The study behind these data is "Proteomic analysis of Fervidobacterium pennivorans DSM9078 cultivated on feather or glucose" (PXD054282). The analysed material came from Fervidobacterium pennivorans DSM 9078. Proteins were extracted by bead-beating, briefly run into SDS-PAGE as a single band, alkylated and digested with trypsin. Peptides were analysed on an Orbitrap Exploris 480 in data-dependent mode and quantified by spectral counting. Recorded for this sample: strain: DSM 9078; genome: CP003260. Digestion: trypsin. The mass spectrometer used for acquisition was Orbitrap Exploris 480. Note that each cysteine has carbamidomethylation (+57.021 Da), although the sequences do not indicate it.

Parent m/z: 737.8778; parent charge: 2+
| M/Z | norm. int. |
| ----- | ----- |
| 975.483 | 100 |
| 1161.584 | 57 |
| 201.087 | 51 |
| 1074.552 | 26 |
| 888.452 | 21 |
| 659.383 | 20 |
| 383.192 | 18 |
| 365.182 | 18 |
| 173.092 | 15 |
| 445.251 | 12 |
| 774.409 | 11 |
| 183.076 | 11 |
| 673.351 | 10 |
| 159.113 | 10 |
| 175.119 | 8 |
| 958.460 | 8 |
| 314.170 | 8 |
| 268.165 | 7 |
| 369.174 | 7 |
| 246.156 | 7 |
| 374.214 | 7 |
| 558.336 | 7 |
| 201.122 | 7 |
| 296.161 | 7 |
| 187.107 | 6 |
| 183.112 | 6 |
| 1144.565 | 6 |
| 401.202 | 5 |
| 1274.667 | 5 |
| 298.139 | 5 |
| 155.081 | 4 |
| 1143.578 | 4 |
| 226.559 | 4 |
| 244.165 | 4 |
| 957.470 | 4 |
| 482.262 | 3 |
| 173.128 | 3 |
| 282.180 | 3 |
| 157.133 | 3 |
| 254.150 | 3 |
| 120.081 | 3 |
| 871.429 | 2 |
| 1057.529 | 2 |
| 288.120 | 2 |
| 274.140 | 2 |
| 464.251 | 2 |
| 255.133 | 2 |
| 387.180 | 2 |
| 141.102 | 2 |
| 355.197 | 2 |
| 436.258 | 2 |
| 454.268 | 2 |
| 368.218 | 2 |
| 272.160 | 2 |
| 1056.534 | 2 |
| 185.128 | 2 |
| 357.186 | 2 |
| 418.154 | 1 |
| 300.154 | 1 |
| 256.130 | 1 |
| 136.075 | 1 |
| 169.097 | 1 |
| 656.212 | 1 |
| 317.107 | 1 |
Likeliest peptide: EAISVSNDTLAQAR (prob. 0.99)
Modifications: none; Error: -0.9 ppm; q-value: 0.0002; Taxon: Fervidobacterium pennivorans
Fragment annotation: 175.12 [y1] | 246.16 [y2] | 374.21 [y3] | 445.25 [y4] | 558.34 [y5] | 659.38 [y6] | 774.41 [y7] | 888.45 [y8] | 975.48 [y9] | 1074.55 [y10] | 1161.58 [y11] | 1274.67 [y12] | 673.35 [y13²⁺] | 201.09 [b2] | 314.17 [b3] | 401.20 [b4] | 357.19 [y3-NH3] | 871.43 [y8-NH3] | 957.47 [y9-H2O] | 958.46 [y9-NH3] | 1056.53 [y10-H2O] | 1057.53 [y10-NH3] | 1143.58 [y11-H2O] | 1144.57 [y11-NH3] | 183.08 [b2-H2O] | 296.16 [b3-H2O] | 383.19 [b4-H2O] | 482.26 [b5-H2O] | 173.09 [a2] | 157.13 [internal AI-CO] | 159.11 [internal SV-CO] | 169.10 [internal SV-H2O] | 173.13 [internal IS-CO] | 183.11 [internal IS-H2O] | 185.13 [internal AI] | 187.11 [internal SV] | 201.12 [internal IS] | 254.15 [internal AIS-H2O] | 256.13 [internal SVS-H2O] | 272.16 [internal AIS] | 274.14 [internal SVS] | 317.11 [internal SND] | 418.15 [internal SNDT]